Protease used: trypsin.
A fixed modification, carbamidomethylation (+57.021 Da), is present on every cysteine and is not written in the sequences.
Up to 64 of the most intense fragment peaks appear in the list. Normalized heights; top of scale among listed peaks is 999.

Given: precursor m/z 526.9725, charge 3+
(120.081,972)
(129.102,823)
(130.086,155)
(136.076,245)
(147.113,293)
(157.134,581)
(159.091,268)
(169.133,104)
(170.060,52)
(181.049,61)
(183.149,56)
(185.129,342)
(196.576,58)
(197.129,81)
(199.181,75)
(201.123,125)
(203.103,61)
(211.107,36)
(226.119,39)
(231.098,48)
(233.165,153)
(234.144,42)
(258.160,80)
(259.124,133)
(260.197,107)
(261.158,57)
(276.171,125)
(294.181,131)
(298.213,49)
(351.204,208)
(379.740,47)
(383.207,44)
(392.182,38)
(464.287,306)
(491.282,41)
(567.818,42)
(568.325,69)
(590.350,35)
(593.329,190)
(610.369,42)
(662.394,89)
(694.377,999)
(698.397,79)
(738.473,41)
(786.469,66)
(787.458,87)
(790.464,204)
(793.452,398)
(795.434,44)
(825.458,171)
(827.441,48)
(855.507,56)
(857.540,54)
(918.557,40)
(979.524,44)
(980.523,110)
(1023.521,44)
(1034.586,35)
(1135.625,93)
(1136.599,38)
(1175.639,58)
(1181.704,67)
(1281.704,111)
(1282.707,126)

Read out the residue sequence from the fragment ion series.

For the precursor at m/z 526.9725 in charge state 3+, the neutral mass is 1577.896 Da.

Start at 19.018 (water plus a proton) and follow the y series from the C-terminus:
y1 147.113: +128.095 = K
y2 294.181: +147.068 = F
y3 351.204: +57.023 = G
y4 464.287: +113.083 = L/I
y5 593.329: +129.042 = E
y6 694.377: +101.048 = T
y7 793.452: +99.075 = V
y8 979.524: +186.072 = W
y10 1175.639: +196.115 = perhaps P + V (order unknown)
End of the y ladder to MH+: 403.26 = a stretch of undetermined residues

b ions, from the N-terminus, starting at a proton (1.007):
b2 276.171: +275.164 = perhaps F + K (order unknown)
b 786.469: +510.298 = a stretch of undetermined residues

From b 276.171, y 1175.639 and the neutral mass: 128.10 = K

Result: <275.164>K<196.115>WVTELGFK, incomplete where a mass is shown. L is written for L/I.

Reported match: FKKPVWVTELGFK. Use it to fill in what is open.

The gap of 275.164 is FK, calculated 275.163.
The gap of 196.115 is PV, calculated 196.121.
The peptide's calculated mass is 1577.897 Da.

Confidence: 0.99
Assignments:
- 147.113: y1
- 294.181: y2
- 351.204: y3
- 464.287: y4
- 593.329: y5
- 694.377: y6
- 793.452: y7
- 979.524: y8
- 1175.639: y10
- 276.171: b2
- 786.469: b6
- 129.102: y1-H2O
- 130.086: y1-NH3
- 258.160: b2-H2O
- 169.133: internal PV-CO
- 197.129: internal PV
- 201.123: internal VT
- 203.103: internal TE-CO
- 231.098: internal TE
- 383.207: internal PVW
- 120.081: F immonium
- 159.091: W immonium
Looks chimeric with: ALLFTDKGTTSALLK/3 at m/z 526.98, with b2 185.129, y2 260.197, b3 298.213, y8 790.464, y9 918.557, y12 1281.704